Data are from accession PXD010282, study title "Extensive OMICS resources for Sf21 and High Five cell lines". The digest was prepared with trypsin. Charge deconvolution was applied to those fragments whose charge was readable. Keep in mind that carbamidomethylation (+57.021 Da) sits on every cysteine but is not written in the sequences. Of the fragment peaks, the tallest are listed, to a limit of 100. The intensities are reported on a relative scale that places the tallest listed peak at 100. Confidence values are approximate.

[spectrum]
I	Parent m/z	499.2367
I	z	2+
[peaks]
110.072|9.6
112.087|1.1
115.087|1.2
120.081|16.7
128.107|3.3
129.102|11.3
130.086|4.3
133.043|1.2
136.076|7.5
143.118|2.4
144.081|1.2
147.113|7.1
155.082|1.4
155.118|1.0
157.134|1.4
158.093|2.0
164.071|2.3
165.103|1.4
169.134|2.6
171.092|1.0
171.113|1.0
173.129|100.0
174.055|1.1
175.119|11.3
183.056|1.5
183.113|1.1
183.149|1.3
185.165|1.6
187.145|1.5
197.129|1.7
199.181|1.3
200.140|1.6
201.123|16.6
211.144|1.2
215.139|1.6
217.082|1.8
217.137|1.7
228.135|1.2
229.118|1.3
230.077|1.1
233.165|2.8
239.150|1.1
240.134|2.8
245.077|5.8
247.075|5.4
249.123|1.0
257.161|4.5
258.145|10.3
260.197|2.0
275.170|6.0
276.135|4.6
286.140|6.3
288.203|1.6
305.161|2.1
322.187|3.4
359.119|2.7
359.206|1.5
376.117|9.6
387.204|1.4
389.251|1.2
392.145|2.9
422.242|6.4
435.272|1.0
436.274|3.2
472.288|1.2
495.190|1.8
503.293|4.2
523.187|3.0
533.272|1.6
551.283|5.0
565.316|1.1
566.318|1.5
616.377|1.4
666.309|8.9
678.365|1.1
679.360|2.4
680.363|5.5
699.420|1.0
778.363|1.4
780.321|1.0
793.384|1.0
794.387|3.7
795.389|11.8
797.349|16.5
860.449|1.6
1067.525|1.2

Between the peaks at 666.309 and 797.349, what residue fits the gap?
That is a gap of 131.040, so it matches methionine (M) (residue mass 131.040).

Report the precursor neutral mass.
996.459 Da, i.e. (m/z − 1.00728) × 2.

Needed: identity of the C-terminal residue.
Lysine [K].

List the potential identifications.
SLMDEFQK
Certainty: confident, 99%

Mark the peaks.
120.08 (imm(F)) | 129.10 (y1-H2O) | 130.09 (y1-NH3) | 147.11 (y1) | 173.13 (a2) | 183.11 (b2-H2O) | 201.12 (b2) | 217.08 (DE-CO internal) | 245.08 (DE internal) | 247.08 (MD internal) | 257.16 (y2-H2O) | 258.15 (y2-NH3) | 275.17 (y2) | 276.14 (FQ internal) | 376.12 (MDE internal) | 392.15 (DEF internal) | 422.24 (y3) | 523.19 (MDEF internal) | 533.27 (y4-H2O) | 551.28 (y4) | 666.31 (y5) | 780.32 (y6-NH3) | 797.35 (y6)

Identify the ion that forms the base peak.
m/z 173.129, ion a2, the first 2 residues (SL), charge 1+, minus CO.

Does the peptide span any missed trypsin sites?
None.

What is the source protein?
Vacuolar protein sorting-associated protein 45 (LOC118274551, A0A2H1V8P9, Spodoptera frugiperda), residues 294 to 301; the same sequence is also encoded elsewhere (other genes: 1).

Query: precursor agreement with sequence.
The calculated value is m/z 499.2366, and the resulting error is +0.2 ppm.